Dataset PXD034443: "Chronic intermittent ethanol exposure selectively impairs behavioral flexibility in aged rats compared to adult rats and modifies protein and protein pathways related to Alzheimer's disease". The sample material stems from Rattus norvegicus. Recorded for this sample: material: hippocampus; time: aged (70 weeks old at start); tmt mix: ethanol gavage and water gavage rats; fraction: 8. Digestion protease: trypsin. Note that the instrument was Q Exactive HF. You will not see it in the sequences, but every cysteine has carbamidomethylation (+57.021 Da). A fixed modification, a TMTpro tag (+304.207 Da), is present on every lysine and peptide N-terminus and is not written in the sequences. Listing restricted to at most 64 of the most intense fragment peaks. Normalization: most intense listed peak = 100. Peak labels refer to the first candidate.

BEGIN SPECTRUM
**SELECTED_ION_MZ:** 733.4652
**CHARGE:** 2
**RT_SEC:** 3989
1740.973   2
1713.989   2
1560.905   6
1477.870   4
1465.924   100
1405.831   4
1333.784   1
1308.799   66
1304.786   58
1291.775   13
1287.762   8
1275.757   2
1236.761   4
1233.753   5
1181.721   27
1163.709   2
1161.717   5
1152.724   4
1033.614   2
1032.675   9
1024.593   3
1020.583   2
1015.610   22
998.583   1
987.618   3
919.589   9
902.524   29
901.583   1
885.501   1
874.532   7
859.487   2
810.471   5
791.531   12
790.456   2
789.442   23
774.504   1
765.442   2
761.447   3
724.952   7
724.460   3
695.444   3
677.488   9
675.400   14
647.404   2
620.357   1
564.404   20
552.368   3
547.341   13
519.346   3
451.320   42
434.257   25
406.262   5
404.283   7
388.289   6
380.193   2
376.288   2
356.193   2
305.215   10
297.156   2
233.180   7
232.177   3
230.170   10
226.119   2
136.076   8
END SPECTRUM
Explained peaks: tag ion at 305.215 | IQN internal at 356.193 | a1 at 406.262 | b1 at 434.257 | y1 at 451.320 | a2 at 519.346 | b2 at 547.341 | y2 at 564.404 | a3 at 647.404 | b3 at 675.400 | y3 at 677.488 | prec-H2O 2+ at 724.460 | prec-NH3 2+ at 724.952 | a4 at 761.447 | y4-NH3 at 774.504 | b4 at 789.442 | y4 at 791.531 | a5 at 874.532 | b5-NH3 at 885.501 | b5 at 902.524 | y5 at 919.589 | a6 at 987.618 | b6-NH3 at 998.583 | b6 at 1015.610 | y6 at 1032.675 | prec at 1465.924
Match: EIQNLIK (confidence 99%)
Modifications: only the fixed ones
Calculated monoisotopic mass: 1464.9161 Da
Mass error: -0.2 ppm
Observed mass: 1464.916 Da